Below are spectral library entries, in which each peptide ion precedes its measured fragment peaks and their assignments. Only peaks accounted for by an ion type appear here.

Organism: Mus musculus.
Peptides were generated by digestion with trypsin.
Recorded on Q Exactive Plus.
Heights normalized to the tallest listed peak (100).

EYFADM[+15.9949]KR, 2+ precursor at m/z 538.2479
84.081 (50.8) "imm K-NH3"
88.040 (8.7) "imm D"
102.055 (24.8) "a1"
120.081 (100.0) "imm F"
136.075 (52.9) "imm Y"
175.118 (50.2) "y1"
265.118 (88.5) "a2"
293.113 (24.5) "b2"
392.194 (28.0) "y6++"
422.171 (8.9) "b3-H2O"
450.245 (15.1) "y3"
501.279 (9.3) "y4-CH4SO"
565.274 (32.4) "y4"
572.313 (27.3) "y5-CH4SO"
636.310 (46.9) "y5"
719.376 (41.6) "y6-CH4SO"
783.377 (49.1) "y6"
Confidence: 0.99

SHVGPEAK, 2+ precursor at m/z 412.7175
60.045 (6.6) "a1"
70.066 (46.5) "imm P"
72.081 (31.3) "imm V"
84.045 (6.6) "imm E-H2O"
84.081 (93.6) "imm K-NH3"
101.108 (11.5) "imm K"
102.055 (5.6) "imm E"
110.072 (24.7) "imm H"
129.102 (100.0) "y1-H2O"
130.086 (24.2) "y1-NH3"
147.113 (29.7) "y1"
218.150 (17.5) "y2"
225.097 (47.2) "b2"
324.167 (10.8) "b3"
369.197 (5.4) "y7++"
501.267 (19.9) "y5"
600.335 (16.7) "y6"
Confidence: 0.99

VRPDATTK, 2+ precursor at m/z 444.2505
70.066 (25.4) "imm P"
72.081 (30.2) "imm V"
74.061 (45.2) "imm T"
84.081 (81.5) "imm K-NH3"
129.102 (100.0) "y1-H2O"
130.086 (51.7) "y1-NH3"
147.112 (89.0) "y1"
230.150 (18.4) "y2-H2O"
239.150 (42.1) "b2-NH3"
248.160 (33.9) "y2"
256.176 (20.7) "b2"
331.197 (19.5) "y3-H2O"
435.244 (27.6) "p-H2O++"
468.256 (47.4) "b4"
539.292 (23.2) "b5"
612.344 (15.3) "a6"
622.327 (25.4) "b6-H2O"
632.319 (24.2) "y6"
640.339 (35.6) "b6"
713.389 (16.4) "a7"
723.377 (19.8) "b7-H2O"
741.383 (17.3) "b7"
Confidence: 0.99

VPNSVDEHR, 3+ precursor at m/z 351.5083
84.045 (21.4) "imm E-H2O"
87.056 (22.0) "imm N"
88.040 (45.3) "imm D"
110.071 (44.3) "imm H"
175.119 (100.0) "y1"
212.107 (57.8) "y3-H2O++"
312.178 (70.5) "y2"
318.486 (18.4) "y8+++"
428.698 (18.6) "y7++"
441.220 (30.3) "y3"
556.247 (58.4) "y4"
655.317 (22.0) "y5"
742.350 (35.3) "y6"
856.390 (27.6) "y7"
Confidence: 0.99